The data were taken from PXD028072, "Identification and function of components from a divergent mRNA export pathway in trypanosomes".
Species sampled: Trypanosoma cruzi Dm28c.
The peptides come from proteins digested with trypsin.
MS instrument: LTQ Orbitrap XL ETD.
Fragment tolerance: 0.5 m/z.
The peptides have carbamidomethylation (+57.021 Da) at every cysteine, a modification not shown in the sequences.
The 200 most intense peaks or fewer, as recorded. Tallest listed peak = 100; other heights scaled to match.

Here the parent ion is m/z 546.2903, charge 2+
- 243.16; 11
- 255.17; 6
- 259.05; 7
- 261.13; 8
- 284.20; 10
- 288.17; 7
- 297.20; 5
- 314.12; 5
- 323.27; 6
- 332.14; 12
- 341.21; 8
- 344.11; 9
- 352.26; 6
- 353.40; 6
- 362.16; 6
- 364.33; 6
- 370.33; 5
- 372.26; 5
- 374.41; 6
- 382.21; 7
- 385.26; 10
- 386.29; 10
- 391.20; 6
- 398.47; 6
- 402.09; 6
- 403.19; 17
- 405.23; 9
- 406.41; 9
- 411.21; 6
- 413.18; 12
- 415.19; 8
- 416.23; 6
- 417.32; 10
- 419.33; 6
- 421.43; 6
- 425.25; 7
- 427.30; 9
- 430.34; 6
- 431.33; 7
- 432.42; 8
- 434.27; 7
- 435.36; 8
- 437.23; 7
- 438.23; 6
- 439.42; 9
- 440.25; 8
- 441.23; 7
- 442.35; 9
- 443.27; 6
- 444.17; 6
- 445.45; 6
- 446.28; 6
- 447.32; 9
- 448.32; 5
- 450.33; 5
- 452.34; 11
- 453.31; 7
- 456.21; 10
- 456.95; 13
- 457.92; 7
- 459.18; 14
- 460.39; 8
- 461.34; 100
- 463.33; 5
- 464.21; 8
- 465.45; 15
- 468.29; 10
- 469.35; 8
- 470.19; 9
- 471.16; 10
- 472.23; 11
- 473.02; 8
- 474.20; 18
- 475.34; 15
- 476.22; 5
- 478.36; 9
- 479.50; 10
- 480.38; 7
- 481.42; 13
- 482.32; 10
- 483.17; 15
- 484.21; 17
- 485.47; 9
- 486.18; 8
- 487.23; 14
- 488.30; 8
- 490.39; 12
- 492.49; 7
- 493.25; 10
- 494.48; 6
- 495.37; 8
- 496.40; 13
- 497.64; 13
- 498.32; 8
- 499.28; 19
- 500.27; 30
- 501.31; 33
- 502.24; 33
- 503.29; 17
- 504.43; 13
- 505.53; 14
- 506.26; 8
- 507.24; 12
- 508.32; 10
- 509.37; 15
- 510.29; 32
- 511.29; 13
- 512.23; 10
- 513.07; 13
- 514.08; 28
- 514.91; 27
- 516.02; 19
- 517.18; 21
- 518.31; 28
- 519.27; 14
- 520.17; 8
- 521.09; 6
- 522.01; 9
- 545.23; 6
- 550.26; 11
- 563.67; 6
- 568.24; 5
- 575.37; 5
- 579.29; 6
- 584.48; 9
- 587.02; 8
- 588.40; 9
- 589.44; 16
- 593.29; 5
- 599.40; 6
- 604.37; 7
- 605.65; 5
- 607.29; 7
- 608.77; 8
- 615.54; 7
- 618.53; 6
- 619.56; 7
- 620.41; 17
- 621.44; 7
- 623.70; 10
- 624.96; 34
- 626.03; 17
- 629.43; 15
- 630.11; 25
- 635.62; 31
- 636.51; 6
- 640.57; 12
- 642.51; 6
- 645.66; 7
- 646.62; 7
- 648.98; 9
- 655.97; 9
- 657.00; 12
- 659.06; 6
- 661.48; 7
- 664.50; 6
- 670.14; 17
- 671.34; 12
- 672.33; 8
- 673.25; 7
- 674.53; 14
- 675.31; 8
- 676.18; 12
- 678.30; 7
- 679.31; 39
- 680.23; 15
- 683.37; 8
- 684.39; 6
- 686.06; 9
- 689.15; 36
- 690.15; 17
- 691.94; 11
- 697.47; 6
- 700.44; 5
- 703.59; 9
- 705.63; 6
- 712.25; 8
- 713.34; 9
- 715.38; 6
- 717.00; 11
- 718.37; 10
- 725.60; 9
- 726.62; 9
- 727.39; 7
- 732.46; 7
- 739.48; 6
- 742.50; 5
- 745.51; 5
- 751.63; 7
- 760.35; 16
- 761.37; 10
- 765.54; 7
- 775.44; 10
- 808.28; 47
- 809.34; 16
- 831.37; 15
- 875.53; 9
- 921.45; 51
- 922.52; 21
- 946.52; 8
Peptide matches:
#1 AVIEEFAANK, 0.99
Chemical formula: C49H78N12O16; Error: +0.2 ppm; Explained intensity: 17%; Bonds covered: 7 of 9; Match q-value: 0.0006; Source protein: Uncharacterized protein (TCDM_03266, V5BJK7); Residues: 231-240; Measured neutral mass: 1090.566 Da; Order not shown by the fragments: A1-V2, N9-K10
Identified fragments: y2 (261.13) | b3 (284.20) | y3 (332.14) | y4 (403.19) | b4 (413.18) | y8^2 (461.34) | y5 (550.26) | y6 (679.31) | y6+i (680.23) | b7 (760.35) | y7 (808.28) | y7+i (809.34) | b8 (831.37) | y8 (921.45) | y8+i (922.52)